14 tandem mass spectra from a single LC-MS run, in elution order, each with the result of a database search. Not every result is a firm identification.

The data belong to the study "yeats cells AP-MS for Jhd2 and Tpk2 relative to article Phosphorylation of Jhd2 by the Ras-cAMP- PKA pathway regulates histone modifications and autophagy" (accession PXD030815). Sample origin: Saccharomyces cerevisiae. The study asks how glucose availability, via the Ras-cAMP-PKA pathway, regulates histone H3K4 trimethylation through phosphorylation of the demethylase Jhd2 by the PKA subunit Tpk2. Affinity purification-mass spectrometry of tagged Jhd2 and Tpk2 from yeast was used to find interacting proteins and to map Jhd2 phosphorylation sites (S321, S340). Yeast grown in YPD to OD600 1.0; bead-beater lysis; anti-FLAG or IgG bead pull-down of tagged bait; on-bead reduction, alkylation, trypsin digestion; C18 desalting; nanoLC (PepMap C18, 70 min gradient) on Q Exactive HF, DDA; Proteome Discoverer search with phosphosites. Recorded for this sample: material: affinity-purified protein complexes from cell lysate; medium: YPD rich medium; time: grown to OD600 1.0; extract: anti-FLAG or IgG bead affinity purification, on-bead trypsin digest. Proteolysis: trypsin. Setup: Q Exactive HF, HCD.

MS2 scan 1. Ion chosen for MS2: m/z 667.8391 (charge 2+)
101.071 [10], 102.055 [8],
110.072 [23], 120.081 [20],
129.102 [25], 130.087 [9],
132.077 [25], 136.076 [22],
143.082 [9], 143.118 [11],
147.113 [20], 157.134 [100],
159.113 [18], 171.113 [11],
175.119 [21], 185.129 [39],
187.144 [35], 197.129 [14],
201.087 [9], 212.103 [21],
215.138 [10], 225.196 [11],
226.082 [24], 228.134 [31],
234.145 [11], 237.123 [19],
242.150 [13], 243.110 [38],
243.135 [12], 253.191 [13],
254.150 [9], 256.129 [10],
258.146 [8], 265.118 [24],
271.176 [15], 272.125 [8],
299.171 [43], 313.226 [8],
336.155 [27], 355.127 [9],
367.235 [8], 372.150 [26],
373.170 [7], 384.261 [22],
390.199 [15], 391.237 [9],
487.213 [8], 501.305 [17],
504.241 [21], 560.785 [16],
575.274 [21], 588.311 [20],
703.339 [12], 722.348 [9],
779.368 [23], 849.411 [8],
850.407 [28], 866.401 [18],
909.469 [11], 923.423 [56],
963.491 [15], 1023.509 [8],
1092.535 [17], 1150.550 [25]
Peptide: ALGGLGSGFANNEK
Confidence in the match: high
Share of listed intensity explained: 44%
Protein: Multifunctional protein URA2 (URA2, P07259)
Residues: 602-615
Protein's organism: Saccharomyces cerevisiae
Ions assigned: 102.055: imm(E), 120.081: imm(F), 129.102: y1-H2O, 130.087: y1-NH3, 147.113: y1, 157.134: a2, 185.129: b2, 228.134: internal-LGG, 242.150: b3, 258.146: y2-H2O, 271.176: a4, 299.171: b4, 373.170: y3-NH3, 390.199: y3, 487.213: y4-NH3, 504.241: y4, 575.274: y5, 722.348: y6, 779.368: y7, 866.401: y8, 923.423: y9, 1150.550: y12

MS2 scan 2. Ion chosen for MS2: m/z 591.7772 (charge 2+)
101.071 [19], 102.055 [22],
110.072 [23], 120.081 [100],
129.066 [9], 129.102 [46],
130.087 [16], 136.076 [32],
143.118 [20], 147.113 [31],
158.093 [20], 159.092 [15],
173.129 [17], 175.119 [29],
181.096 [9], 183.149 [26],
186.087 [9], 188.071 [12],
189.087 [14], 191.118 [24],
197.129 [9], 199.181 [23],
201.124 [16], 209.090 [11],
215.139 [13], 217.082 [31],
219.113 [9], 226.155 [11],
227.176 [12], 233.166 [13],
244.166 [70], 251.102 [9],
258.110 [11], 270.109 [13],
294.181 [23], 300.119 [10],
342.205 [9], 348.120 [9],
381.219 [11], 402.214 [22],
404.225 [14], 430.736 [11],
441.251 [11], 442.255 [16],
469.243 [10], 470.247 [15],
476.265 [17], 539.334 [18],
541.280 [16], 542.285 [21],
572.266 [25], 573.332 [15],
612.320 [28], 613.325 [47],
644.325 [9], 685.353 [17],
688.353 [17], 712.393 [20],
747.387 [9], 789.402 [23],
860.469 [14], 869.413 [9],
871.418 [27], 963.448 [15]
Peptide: NAQEMLDFSK
Confidence in the match: low
Ions assigned: 101.071: imm(Q), 102.055: imm(E), 120.081: imm(F), 129.102: y1-H2O, 130.087: y1-NH3, 147.113: y1, 158.093: a2, 186.087: b2, 381.219: y3, 869.413: y7

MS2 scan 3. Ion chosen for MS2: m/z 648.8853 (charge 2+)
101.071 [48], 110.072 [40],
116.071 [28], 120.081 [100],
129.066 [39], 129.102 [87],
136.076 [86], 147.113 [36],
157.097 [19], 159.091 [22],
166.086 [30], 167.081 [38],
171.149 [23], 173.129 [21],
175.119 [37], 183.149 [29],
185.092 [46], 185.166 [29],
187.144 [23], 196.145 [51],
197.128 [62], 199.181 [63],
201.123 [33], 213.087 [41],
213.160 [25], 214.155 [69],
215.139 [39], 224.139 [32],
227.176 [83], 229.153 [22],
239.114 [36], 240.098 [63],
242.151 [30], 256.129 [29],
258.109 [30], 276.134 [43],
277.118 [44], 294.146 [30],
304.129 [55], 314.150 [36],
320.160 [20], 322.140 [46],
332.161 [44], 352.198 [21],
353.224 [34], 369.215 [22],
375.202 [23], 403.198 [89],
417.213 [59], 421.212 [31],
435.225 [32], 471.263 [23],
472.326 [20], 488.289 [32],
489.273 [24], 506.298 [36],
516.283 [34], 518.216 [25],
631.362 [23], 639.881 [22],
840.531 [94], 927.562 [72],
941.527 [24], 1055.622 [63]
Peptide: QIQSPTAVLIAR
Confidence in the match: fairly high
Share of listed intensity explained: 19%
Protein: T-complex protein 1 subunit zeta (CCT6, P39079)
Residues: 67-78
Protein's organism: Saccharomyces cerevisiae
Ions assigned: 101.071: a1, 175.119: y1, 214.155: a2, 224.139: b2-H2O, 242.151: b2, 352.198: b3-H2O, 472.326: y4, 639.881: parent-H2O++, 840.531: y8, 927.562: y9, 1055.622: y10

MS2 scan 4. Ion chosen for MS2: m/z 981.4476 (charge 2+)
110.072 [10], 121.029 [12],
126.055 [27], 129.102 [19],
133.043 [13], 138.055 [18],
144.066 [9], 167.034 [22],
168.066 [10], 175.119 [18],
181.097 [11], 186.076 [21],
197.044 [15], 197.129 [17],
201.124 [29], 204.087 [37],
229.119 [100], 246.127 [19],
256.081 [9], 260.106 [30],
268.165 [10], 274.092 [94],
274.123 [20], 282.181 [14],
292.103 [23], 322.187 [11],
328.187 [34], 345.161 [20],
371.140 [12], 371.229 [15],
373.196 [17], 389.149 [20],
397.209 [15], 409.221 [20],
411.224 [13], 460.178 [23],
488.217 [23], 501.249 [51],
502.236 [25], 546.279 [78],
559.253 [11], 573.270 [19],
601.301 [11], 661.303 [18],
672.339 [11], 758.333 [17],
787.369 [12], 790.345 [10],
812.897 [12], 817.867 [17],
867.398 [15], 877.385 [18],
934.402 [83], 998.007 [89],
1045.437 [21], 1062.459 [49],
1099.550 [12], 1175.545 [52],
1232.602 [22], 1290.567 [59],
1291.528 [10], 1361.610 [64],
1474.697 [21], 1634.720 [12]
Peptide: VEVC(cam)LADLQGSEDHSFR
Confidence in the match: fairly high
Share of listed intensity explained: 58%
Ions assigned: 110.072: imm(H), 133.043: imm(C(cam)), 175.119: y1, 201.124: a2, 229.119: b2, 246.127: internal-C(cam)L-CO, 260.106: internal-VC(cam), 274.123: internal-C(cam)L, 322.187: y2, 328.187: b3, 345.161: internal-C(cam)LA, 371.140: internal-EVC(cam)-H2O, 389.149: internal-EVC(cam), 409.221: y3, 488.217: b4, 502.236: internal-EVC(cam)L, 546.279: y4, 601.301: b5, 661.303: y5, 672.339: b6, 787.369: b7, 790.345: y6, 817.867: y14++, 867.398: y15++, 877.385: y7, 934.402: y8, 1045.437: y9-NH3, 1062.459: y9, 1175.545: y10, 1290.567: y11, 1361.610: y12, 1474.697: y13, 1634.720: y14

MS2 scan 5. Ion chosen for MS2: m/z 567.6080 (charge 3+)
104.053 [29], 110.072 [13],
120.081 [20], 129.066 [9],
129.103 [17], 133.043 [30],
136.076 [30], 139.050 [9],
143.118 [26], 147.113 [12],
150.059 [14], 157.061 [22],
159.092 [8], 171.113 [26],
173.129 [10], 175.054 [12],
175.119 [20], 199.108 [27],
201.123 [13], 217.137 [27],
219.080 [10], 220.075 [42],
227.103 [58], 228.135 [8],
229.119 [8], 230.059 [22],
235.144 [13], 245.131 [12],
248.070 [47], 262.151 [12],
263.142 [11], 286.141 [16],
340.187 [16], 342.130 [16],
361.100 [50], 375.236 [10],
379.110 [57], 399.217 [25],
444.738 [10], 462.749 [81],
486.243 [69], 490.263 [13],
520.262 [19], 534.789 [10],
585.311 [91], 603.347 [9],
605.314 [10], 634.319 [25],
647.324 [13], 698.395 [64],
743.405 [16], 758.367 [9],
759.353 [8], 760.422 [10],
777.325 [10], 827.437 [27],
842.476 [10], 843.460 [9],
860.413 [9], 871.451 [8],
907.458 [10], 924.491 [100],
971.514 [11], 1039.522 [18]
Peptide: C(cam)SMLGLDPEIVSHSR
Confidence in the match: high
Share of listed intensity explained: 73%
Protein: Elongation factor 3A (YEF3, P16521)
Residues: 879-893
Protein's organism: Saccharomyces cerevisiae
Ions assigned: 104.053: imm(M), 110.072: imm(H), 133.043: a1, 143.118: internal-LG-CO, 171.113: internal-LG, 175.119: y1, 199.108: internal-PE-CO, 201.123: internal-LD-CO, 217.137: internal-ML-CO, 219.080: internal-SM, 220.075: a2, 227.103: internal-PE, 229.119: internal-LD, 230.059: b2-H2O, 245.131: internal-ML, 248.070: b2, 262.151: y2, 286.141: internal-GLD, 340.187: internal-PEI, 342.130: internal-DPE, 361.100: b3-H2O, 379.110: b3, 462.749: y8++, 486.243: y4, 520.262: y9++, 585.311: y5, 605.314: y11++, 698.395: y6, 777.325: b7, 827.437: y7, 907.458: y8-NH3, 924.491: y8, 1039.522: y9

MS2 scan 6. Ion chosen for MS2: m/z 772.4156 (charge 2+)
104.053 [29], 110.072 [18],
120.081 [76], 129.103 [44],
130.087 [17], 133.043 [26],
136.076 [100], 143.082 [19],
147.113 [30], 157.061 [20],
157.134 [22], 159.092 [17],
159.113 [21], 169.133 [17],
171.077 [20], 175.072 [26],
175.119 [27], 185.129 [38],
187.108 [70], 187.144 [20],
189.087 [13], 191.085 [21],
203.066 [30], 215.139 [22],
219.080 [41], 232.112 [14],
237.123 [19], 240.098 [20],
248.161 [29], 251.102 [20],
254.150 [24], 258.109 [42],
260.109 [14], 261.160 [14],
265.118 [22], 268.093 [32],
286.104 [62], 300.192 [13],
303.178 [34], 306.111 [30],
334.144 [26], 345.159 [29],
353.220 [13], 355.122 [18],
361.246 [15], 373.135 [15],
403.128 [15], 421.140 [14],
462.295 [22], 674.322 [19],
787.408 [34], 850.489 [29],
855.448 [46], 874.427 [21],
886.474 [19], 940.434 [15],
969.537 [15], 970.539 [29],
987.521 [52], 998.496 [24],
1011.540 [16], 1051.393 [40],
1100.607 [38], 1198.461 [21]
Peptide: IAC(cam)VLTVINEQQR
Confidence in the match: high
Share of listed intensity explained: 19%
Protein: Large ribosomal subunit protein uL29A (RPL35A, P0CX84)
Residues: 51-63
Protein's organism: Saccharomyces cerevisiae
Ions assigned: 133.043: imm(C(cam)), 157.134: a2, 175.119: y1, 185.129: b2, 303.178: y2, 345.159: b3, 674.322: y5, 787.408: y6, 886.474: y7, 987.521: y8, 1100.607: y9

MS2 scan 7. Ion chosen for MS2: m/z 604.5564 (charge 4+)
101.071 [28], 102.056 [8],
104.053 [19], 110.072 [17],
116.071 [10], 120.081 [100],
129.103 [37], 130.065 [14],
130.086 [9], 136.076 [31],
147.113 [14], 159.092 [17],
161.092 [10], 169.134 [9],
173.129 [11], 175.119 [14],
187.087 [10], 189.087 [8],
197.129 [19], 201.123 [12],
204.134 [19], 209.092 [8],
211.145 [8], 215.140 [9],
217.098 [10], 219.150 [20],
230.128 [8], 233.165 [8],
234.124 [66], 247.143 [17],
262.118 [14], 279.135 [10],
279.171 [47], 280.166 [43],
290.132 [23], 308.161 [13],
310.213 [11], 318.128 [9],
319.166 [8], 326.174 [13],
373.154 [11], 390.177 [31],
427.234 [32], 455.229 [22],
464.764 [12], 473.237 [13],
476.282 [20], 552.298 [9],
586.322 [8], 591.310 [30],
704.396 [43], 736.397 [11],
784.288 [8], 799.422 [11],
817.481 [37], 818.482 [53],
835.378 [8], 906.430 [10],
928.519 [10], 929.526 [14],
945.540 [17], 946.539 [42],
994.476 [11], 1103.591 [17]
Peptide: MWAWDKPVVVNGEDKEIVDGK
Confidence in the match: fairly high
Share of listed intensity explained: 13%
Protein: Elongation factor 1-gamma 2 (TEF4, P36008)
Residues: 389-409
Protein's organism: Saccharomyces cerevisiae
Ions assigned: 102.056: imm(E), 104.053: imm(M), 129.103: y1-H2O, 130.086: y1-NH3, 147.113: y1, 159.092: imm(W), 204.134: y2, 290.132: a2, 318.128: b2, 799.422: y15++

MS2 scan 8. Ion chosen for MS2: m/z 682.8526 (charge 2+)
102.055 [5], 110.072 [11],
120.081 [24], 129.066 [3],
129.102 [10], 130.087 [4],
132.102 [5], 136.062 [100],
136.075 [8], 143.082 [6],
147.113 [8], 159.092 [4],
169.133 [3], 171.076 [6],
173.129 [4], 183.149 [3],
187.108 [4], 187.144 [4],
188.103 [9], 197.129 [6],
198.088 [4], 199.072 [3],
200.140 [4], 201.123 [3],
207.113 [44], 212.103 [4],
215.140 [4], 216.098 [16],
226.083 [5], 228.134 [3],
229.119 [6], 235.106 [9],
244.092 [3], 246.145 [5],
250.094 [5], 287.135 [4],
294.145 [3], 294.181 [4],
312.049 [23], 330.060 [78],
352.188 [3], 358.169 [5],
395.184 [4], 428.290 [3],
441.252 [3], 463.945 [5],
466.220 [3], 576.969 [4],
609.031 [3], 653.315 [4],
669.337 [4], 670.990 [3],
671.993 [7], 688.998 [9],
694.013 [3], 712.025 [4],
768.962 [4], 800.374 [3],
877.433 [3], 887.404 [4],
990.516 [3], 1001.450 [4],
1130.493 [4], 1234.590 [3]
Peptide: NTAAWHPVIENL
Confidence in the match: fairly high
Share of listed intensity explained: 16%
Protein: Transcriptional modulator WTM1 (WTM1, Q12363)
Residues: 405-416
Protein's organism: Saccharomyces cerevisiae
Ions assigned: 102.055: imm(E), 110.072: imm(H), 132.102: y1, 159.092: imm(W), 188.103: a2, 198.088: b2-H2O, 199.072: b2-NH3, 216.098: b2, 228.134: y2-H2O, 229.119: y2-NH3, 246.145: y2, 287.135: b3, 358.169: b4, 877.433: b8, 990.516: b9

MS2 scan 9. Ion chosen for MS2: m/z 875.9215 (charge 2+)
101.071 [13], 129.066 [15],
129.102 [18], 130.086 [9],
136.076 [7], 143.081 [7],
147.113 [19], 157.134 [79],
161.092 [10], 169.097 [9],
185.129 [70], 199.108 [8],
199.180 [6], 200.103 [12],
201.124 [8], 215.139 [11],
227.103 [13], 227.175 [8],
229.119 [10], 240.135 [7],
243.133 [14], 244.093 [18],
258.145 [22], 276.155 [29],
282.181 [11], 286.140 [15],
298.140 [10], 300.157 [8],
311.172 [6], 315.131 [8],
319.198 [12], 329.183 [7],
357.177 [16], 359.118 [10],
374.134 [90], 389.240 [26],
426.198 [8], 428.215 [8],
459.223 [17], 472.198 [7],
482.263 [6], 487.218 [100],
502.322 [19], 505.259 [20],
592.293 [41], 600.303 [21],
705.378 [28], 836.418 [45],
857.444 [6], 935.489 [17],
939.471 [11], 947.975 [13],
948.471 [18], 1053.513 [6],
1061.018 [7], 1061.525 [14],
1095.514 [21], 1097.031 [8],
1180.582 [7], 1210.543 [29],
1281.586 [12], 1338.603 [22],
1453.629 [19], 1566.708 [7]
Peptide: AILDGADC(cam)VMLSGETAK
Confidence in the match: high
Share of listed intensity explained: 48%
Protein: Pyruvate kinase 1 (CDC19, P00549)
Residues: 321-337
Protein's organism: Saccharomyces cerevisiae
Ions assigned: 129.102: y1-H2O, 130.086: y1-NH3, 147.113: y1, 157.134: a2, 185.129: b2, 201.124: y2-NH3, 240.135: internal-LSG-H2O, 244.093: internal-DGA, 258.145: internal-LSG, 286.140: internal-LDG, 319.198: y3, 357.177: internal-LDGA, 359.118: internal-DGAD, 505.259: y5, 592.293: y6, 705.378: y7, 836.418: y8, 935.489: y9, 1095.514: y10, 1210.543: y11, 1281.586: y12, 1338.603: y13, 1453.629: y14, 1566.708: y15

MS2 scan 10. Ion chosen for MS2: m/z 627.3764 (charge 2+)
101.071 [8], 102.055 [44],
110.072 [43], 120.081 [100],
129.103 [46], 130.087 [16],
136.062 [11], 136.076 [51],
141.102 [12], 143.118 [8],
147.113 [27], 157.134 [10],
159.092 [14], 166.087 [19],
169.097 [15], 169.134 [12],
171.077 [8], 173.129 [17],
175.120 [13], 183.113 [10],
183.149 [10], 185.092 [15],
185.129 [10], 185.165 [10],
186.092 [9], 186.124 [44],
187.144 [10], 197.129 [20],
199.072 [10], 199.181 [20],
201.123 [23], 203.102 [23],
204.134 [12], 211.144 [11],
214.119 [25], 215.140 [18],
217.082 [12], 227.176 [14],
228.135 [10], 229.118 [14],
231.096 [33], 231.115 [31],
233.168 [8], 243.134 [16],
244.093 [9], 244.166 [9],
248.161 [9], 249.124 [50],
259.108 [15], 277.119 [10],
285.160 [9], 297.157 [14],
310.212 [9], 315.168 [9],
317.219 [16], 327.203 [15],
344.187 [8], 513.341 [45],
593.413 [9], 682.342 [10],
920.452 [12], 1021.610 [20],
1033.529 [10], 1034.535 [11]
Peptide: TEIANVIPVIGK
Confidence in the match: high
Share of listed intensity explained: 26%
Protein: Cell division control protein 10 (CDC10, P25342)
Residues: 169-180
Protein's organism: Saccharomyces cerevisiae
Ions assigned: 102.055: imm(E), 129.103: y1-H2O, 130.087: y1-NH3, 147.113: y1, 186.124: y2-H2O, 203.102: a2, 204.134: y2, 231.096: b2, 317.219: y3, 513.341: y5

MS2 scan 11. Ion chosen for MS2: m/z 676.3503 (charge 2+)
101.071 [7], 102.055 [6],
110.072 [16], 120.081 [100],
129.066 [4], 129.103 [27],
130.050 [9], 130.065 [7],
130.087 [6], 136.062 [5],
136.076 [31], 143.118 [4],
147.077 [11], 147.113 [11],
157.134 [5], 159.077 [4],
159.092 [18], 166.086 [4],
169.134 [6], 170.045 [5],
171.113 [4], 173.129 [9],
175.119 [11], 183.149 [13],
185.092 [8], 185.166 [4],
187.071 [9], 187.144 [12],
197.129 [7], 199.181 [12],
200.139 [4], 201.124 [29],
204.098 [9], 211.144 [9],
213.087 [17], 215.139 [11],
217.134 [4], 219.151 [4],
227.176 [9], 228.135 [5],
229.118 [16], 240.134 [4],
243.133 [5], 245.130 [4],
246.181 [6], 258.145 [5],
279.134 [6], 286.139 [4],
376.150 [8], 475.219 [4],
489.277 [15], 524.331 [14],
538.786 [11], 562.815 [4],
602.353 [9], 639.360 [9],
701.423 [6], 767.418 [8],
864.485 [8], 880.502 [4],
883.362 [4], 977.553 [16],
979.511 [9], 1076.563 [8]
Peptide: AGFPDYVLNEVK
Confidence in the match: high
Share of listed intensity explained: 39%
Protein: ATP-dependent RNA helicase DBP2 (DBP2, P24783)
Residues: 118-129
Protein's organism: Saccharomyces cerevisiae
Ions assigned: 101.071: a2, 102.055: imm(E), 120.081: imm(F), 129.066: b2, 129.103: y1-H2O, 130.087: y1-NH3, 136.076: imm(Y), 147.113: y1, 246.181: y2, 376.150: internal-PDY, 475.219: internal-PDYV, 538.786: y9++, 602.353: y5, 701.423: y6, 864.485: y7, 979.511: y8, 1076.563: y9

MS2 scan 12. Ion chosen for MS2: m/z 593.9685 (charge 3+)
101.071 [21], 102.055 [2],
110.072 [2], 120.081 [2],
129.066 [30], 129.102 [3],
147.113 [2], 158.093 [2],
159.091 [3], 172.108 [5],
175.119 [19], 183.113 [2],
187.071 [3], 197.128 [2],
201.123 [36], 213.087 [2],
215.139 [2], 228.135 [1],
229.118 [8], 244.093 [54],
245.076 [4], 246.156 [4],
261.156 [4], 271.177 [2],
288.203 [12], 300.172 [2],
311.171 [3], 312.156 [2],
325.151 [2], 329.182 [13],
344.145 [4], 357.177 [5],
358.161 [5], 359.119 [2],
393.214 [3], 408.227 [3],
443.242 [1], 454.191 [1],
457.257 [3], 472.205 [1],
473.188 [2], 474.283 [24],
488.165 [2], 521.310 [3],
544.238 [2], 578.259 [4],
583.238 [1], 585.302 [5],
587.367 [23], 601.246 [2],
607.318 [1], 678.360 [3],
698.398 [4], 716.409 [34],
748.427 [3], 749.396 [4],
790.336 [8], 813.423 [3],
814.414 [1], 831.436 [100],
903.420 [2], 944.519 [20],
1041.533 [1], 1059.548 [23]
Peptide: YREEPDLENLLFNK
Confidence in the match: fairly high
Share of listed intensity explained: 6%
Protein: 6-phosphogluconate dehydrogenase, decarboxylating 1 (GND1, P38720)
Residues: 379-392
Protein's organism: Saccharomyces cerevisiae
Ions assigned: 102.055: imm(E), 120.081: imm(F), 129.102: y1-H2O, 147.113: y1, 261.156: y2, 408.227: y3, 521.310: y4, 578.259: b4, 748.427: y6, 790.336: b6, 903.420: b7

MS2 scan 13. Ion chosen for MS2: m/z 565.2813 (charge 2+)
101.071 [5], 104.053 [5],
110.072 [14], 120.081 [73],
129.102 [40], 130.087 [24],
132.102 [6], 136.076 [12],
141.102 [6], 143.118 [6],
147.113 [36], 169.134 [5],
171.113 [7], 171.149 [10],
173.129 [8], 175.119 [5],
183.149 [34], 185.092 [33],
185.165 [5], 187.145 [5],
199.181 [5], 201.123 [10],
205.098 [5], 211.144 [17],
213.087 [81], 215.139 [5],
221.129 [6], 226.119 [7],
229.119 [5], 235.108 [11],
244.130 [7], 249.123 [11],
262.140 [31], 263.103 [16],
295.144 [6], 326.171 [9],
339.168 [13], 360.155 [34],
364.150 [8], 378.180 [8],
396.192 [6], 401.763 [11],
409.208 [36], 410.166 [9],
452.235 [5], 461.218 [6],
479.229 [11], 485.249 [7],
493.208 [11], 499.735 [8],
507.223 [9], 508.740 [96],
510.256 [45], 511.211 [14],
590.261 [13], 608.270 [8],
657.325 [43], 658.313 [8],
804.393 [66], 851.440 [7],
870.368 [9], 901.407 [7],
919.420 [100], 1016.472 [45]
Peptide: LPDFFTFDK
Confidence in the match: high
Share of listed intensity explained: 79%
Protein: Transketolase 1 (TKL1, P23254)
Residues: 588-596
Protein's organism: Saccharomyces cerevisiae
Ions assigned: 120.081: imm(F), 129.102: y1-H2O, 130.087: y1-NH3, 147.113: y1, 183.149: a2, 185.092: internal-PD-CO, 211.144: b2, 213.087: internal-PD, 221.129: internal-FT-CO, 235.108: internal-DF-CO, 244.130: y2-H2O, 249.123: internal-FT, 262.140: y2, 263.103: internal-DF, 295.144: internal-FF, 326.171: b3, 360.155: internal-PDF, 364.150: internal-TFD, 378.180: internal-FFT-H2O, 396.192: internal-FFT, 409.208: y3, 499.735: y8-H2O++, 507.223: internal-PDFF, 508.740: y8++, 510.256: y4, 608.270: internal-PDFFT, 657.325: y5, 804.393: y6, 901.407: y7-H2O, 919.420: y7, 1016.472: y8

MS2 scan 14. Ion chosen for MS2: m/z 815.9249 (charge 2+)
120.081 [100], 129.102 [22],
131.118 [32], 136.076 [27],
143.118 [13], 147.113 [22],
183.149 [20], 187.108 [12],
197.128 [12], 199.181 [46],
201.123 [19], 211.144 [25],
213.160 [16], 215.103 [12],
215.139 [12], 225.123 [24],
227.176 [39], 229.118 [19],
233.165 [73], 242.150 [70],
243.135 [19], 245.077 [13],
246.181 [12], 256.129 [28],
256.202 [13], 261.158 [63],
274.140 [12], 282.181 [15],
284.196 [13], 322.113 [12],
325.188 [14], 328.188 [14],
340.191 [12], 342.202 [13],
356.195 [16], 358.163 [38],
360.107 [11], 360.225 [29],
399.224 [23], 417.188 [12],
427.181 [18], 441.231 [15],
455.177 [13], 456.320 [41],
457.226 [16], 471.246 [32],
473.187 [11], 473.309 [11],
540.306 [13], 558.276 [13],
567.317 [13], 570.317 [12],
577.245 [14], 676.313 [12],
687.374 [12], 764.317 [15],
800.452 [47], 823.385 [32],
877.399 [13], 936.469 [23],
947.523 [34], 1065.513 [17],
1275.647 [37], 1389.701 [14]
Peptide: LQNPLEIFVDDEAK
Confidence in the match: fairly high
Share of listed intensity explained: 30%
Protein: ATP-dependent RNA helicase SUB2 (SUB2, Q07478)
Residues: 262-275
Protein's organism: Saccharomyces cerevisiae
Ions assigned: 120.081: imm(F), 129.102: y1-H2O, 147.113: y1, 201.123: y2-NH3, 225.123: b2-NH3, 242.150: b2, 325.188: internal-NPL, 356.195: b3, 360.107: internal-DDE, 577.245: y5, 676.313: y6, 823.385: y7, 936.469: y8, 1065.513: y9, 1275.647: y11, 1389.701: y12